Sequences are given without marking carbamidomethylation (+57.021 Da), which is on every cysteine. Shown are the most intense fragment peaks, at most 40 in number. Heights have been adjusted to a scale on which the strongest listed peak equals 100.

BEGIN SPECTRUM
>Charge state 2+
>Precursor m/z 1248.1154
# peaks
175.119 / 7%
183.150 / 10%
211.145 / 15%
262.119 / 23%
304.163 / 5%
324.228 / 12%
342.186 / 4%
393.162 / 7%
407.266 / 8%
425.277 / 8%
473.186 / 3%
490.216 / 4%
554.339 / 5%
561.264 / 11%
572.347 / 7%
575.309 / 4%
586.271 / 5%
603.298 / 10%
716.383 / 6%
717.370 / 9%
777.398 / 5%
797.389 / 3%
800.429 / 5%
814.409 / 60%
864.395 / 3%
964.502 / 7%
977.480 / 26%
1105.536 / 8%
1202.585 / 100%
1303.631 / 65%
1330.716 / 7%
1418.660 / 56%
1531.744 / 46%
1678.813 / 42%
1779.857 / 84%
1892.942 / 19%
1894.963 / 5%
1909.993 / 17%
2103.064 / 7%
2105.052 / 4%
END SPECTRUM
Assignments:
1202.585 → y12
1779.857 → y17
1303.631 → y13
814.409 → y8
1418.660 → y14
1531.744 → y15
1678.813 → y16
977.480 → y9
262.119 → b2
1892.942 → y18
211.145 → int(PI)
324.228 → int(PII)
561.264 → y5
183.150 → int(PI-CO)
603.298 → b5
425.277 → int(PIIT)
1105.536 → y11
964.502 → b8
572.347 → int(PIITF)
2103.064 → y20
393.162 → b3
175.119 → y1
716.383 → b6
304.163 → y2
586.271 → b5-NH3
342.186 → int(MPI)
490.216 → b4
797.389 → y8-NH3
473.186 → b4-NH3
Rank 1: FNMPIITFIDTPGAYPGVGAEER
Estimated confidence: 99%
PTMs: none
Monoisotopic mass: 2494.2202 Da
Error: -1.6 ppm
Share of listed intensity explained: 90%
Protein: Acetyl-coenzyme A carboxylase carboxyl transferase subunit alpha (accA, A0A3R8ZY51)
Observed mass: 2494.216 Da

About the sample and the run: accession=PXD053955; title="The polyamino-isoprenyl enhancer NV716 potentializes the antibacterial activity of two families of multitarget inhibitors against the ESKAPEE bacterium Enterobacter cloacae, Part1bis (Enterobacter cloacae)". This sample is of Enterobacter cloacae origin. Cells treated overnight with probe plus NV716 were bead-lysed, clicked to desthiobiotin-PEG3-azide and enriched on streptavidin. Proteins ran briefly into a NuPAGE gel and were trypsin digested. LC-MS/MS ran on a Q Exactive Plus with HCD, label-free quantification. Sample details: strain: ATCC 23355; material: cell lysate; extract: streptavidin enrichment of click-labelled proteins. The digest was prepared with trypsin. Note that the instrument was Q Exactive Plus. The software merged each recognised isotope cluster into one peak at charge 1.